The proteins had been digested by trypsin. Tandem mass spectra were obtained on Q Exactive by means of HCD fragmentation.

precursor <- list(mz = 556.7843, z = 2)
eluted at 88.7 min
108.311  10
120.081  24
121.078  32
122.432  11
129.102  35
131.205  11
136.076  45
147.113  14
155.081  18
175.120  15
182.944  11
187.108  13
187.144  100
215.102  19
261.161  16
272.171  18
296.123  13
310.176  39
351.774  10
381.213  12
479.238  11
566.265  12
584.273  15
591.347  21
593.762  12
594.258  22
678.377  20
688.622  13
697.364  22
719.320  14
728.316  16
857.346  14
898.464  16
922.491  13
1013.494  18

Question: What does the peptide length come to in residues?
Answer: The peptide has 10 residues.

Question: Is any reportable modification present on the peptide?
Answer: No, none to report.

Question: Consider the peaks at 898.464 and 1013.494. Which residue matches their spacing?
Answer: The gap is 115.030, which matches aspartate (D), residue mass 115.027.

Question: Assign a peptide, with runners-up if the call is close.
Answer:
#1 VDGYSPIYAK | very strong, 99%

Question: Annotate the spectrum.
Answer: 129.102: y1-H2O, 136.076: immonium Y, 147.113: y1, 187.108: a2, 215.102: b2, 381.213: y3, 591.347: y5, 678.377: y6, 898.464: y8, 1013.494: y9

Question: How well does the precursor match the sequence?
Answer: Computed m/z 556.7848, giving -0.8 ppm error.

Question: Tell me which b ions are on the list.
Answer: b2.

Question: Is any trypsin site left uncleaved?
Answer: No site was missed.